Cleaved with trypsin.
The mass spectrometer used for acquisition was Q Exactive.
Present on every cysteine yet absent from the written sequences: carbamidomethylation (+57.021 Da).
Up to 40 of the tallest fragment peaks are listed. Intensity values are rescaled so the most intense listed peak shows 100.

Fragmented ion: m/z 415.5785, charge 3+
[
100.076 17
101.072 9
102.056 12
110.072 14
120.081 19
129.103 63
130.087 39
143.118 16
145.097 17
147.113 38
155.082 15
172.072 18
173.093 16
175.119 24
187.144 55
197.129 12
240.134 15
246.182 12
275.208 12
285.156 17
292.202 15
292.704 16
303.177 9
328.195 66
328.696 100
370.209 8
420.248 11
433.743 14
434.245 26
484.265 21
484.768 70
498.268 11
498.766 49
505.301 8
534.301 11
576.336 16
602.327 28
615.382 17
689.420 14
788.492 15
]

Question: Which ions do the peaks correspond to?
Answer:
102.056: immonium E
129.103: y1-H2O
130.087: y1-NH3
145.097: a2
147.113: y1
155.082: b2-H2O
173.093: b2
275.208: y2
505.301: y4
576.336: y5
689.420: y6
788.492: y7

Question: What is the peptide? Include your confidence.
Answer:
1. ATNGIVLATEKK 99%